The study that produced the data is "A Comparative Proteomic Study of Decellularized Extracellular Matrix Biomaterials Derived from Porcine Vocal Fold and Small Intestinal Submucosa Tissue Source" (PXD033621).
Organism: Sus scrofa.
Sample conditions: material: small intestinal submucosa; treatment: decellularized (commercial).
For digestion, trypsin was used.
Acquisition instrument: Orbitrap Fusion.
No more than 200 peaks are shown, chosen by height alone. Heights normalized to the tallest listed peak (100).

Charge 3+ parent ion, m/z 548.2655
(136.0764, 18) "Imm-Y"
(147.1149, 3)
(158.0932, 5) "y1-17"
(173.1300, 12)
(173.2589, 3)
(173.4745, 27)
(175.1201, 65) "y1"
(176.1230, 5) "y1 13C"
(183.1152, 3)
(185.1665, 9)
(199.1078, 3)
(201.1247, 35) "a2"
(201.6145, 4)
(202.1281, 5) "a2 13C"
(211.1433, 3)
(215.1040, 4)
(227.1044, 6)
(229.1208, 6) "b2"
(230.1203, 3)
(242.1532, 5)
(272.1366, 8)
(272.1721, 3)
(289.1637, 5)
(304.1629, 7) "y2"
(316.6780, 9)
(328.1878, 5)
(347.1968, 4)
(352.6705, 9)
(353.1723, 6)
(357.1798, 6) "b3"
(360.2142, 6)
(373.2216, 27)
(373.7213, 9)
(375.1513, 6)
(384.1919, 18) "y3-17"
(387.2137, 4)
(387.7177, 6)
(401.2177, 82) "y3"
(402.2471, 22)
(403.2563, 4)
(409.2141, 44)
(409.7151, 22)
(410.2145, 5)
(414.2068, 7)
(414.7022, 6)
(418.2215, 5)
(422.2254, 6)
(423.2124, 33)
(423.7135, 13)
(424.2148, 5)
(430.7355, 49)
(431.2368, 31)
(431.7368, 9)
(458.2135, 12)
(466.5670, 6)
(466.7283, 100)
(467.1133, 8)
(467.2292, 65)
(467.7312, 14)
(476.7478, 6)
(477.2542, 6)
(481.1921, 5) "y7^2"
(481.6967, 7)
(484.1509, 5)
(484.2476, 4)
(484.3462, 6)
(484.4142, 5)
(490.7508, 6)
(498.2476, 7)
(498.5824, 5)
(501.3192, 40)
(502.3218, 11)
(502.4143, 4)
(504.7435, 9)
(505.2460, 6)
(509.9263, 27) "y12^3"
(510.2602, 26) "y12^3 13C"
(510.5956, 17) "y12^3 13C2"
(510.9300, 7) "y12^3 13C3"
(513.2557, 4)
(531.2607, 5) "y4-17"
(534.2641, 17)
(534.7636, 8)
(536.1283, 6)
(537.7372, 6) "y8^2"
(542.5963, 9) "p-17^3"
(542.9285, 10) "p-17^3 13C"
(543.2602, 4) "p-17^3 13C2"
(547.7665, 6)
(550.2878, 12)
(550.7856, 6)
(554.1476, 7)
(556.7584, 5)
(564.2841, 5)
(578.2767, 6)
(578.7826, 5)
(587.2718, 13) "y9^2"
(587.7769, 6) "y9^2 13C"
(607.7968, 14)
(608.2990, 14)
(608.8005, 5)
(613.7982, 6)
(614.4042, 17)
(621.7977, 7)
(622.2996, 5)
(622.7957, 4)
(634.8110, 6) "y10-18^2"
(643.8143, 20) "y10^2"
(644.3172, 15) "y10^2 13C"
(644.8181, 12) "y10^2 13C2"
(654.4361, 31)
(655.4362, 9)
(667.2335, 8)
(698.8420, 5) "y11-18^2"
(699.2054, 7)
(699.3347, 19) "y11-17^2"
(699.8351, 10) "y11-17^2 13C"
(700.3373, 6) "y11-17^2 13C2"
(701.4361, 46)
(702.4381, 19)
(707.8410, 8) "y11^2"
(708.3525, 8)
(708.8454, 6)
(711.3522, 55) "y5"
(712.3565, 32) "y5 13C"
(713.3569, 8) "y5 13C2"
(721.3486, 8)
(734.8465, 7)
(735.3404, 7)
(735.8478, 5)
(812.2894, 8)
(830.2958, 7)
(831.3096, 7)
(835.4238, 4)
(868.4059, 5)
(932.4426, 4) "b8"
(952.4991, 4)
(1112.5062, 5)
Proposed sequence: DLQLVLPDYFPER with a calcium ion in place of two protons (+37.947 Da) (unlocalised)
Est. probability: 90%
Precursor neutral mass: 1641.775 Da